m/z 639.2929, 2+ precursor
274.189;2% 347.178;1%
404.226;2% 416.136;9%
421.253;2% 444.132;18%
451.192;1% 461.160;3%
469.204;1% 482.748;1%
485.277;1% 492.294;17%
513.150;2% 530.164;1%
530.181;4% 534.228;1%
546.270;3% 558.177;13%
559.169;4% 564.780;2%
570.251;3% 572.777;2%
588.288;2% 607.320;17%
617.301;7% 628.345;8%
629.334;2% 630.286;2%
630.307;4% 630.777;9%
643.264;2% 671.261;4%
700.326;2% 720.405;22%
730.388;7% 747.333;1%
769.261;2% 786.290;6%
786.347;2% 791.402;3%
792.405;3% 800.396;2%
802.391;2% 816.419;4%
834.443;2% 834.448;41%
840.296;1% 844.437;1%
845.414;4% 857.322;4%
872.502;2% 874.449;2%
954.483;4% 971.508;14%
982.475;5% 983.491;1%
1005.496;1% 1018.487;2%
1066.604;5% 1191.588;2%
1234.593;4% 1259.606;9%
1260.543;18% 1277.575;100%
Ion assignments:
y2 +VR: 274.189
y3 +F: 421.253
y4 +A: 492.294
y5 +D: 607.320
y6 +L: 720.405
y7 +N: 834.448
y8 +H: 971.508
b3 +C[+39.9949]YH: 444.132
b4 +N: 558.177
b5 +L: 671.261
b6 +D: 786.290
b7 +A: 857.322
y3-NH3: 404.226
y8-NH3: 954.483
b6-NH3: 769.261
b7-NH3: 840.296
a3: 416.136
a4: 530.181
a5: 643.264
precursor-H2O++: 630.286
precursor-NH3++: 630.777
precursor: 1277.575
Ranking:
  C[+39.9949]YHNLDAFVR (75%)
Neutral mass: 1276.571 Da

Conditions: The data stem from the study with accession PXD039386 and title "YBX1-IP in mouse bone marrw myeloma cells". The origin of the sample is Mus musculus. Sample conditions: material: bone marrow myeloma cells; treatment: immunoprecipitation with anti-YBX1 antibody; extract: YBX1 immunoprecipitate, in-gel trypsin digest. The digestion used trypsin. Acquired on Q Exactive HF with CID.